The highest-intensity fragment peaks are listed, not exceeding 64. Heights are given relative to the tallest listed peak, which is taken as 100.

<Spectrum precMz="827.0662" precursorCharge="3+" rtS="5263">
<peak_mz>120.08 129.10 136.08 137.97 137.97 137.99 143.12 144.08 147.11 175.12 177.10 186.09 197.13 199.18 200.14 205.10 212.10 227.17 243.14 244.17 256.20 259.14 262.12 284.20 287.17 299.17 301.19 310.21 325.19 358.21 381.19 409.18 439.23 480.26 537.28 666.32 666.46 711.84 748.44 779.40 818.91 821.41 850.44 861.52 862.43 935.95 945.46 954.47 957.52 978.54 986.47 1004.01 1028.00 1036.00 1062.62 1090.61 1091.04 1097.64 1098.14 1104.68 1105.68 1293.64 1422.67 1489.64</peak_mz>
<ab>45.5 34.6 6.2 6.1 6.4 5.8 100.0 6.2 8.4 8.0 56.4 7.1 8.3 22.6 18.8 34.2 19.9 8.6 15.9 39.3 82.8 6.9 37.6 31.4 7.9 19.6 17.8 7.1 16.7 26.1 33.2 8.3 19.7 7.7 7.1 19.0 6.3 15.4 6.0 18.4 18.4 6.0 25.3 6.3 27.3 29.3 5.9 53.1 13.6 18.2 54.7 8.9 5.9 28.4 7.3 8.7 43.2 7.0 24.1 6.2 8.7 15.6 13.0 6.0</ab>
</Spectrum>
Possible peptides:
- GFGFVTM(ox)STIEEADKAIETFNR (99%)
PTMs: oxidation on M7 | Elemental formula: C109H167N27O37S | Matched intensity: 44% | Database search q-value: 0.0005 | Neutral mass: 2478.177 Da | Order not shown by the fragments: G1-F2, T9-I10, E12-D14, T19-N21
Ion assignments: F immonium = 120.08; y1 = 175.12; a2 = 177.10; b2 = 205.10; b3 = 262.12; a4 = 381.19; b4 = 409.18; y4 = 537.28; y5 = 666.32; y12++ = 711.84; y6 = 779.40; y14++ = 818.91; y7 = 850.44; y15++ = 862.43; y16++ = 935.95; y17-CH4SO++ = 954.47; y8 = 978.54; y17++ = 986.47; y18-CH4SO++ = 1004.01; y18++ = 1036.00; y11 = 1293.64; y12 = 1422.67

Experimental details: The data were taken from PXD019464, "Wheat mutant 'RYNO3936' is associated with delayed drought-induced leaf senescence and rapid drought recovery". The sample analysed here came from Triticum aestivum. Sample conditions: material: leaf. The proteins were cleaved with trypsin. Acquisition was done on Orbitrap Fusion.